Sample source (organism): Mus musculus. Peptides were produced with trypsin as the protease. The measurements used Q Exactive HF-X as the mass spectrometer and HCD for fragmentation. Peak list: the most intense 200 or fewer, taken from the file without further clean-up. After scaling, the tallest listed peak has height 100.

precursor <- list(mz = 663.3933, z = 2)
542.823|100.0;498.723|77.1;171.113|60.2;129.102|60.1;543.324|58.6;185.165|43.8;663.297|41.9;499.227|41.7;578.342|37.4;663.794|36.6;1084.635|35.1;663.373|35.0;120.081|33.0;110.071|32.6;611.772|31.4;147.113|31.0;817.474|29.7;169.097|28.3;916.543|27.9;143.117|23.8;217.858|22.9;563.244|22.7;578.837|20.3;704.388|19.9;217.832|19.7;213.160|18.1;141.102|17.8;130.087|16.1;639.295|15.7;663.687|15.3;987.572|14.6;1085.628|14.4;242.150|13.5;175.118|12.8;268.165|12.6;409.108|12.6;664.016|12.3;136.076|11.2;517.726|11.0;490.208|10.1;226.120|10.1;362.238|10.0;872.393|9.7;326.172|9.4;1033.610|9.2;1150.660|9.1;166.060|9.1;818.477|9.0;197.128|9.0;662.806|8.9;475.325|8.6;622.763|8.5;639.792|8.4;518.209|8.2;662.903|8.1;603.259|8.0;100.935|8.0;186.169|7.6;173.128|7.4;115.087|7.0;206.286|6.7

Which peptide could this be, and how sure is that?
VAAPAVLNDISKK (firm)

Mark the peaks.
y_1-H2O+ 129.102; y_1-NH3+ 130.087; internal AP-CO 141.102; a_2+ 143.117; y_1+ 147.113; internal AP 169.097; b_2+ 171.113; internal VL-CO 185.165; internal VL-CO iso1 186.169; internal VL 213.160; b_3+ 242.150; internal PAV 268.165; y_3+ 362.238; y_4+ 475.325; y_10++ 542.823; y_10++ iso1 543.324; y_11++ 578.342; y_6+ 704.388; y_7+ 817.474; y_7+ iso1 818.477; y_8+ 916.543; y_9+ 987.572; y_10+ 1084.635; y_10+ iso1 1085.628

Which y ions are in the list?
y1, y3, y4, y6, y7, y8, y9, y10 and y11.